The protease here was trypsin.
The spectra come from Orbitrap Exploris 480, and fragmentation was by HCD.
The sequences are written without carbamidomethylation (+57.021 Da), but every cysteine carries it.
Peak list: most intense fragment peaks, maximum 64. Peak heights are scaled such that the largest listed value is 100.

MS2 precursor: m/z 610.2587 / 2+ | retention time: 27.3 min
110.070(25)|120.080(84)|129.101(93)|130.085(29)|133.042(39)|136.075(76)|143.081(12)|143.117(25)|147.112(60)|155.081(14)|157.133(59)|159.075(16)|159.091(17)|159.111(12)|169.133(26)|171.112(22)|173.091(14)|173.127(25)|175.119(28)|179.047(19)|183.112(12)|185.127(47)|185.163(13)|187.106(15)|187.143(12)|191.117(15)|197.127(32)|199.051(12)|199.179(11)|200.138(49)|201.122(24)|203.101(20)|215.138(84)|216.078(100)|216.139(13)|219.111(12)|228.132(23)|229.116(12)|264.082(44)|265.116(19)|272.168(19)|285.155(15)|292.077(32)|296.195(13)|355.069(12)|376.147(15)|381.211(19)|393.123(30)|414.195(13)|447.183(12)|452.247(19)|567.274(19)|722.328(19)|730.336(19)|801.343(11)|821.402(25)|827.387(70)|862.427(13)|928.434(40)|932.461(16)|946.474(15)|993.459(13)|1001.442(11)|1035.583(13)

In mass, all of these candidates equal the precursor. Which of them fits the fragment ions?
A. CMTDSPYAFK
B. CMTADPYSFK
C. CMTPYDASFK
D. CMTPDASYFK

C (CMTPYDASFK).

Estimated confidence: 0.99
What each peak is: 120.08: imm F, 129.10: y1-H2O, 130.09: y1-NH3, 133.04: a1, 136.08: imm Y, 147.11: y1, 264.08: a2, 292.08: b2, 376.15: int. PYD, 381.21: y3, 393.12: b3, 414.20: y7^2, 447.18: int. PYDA, 452.25: y4, 567.27: y5, 730.34: y6, 827.39: y7, 928.43: y8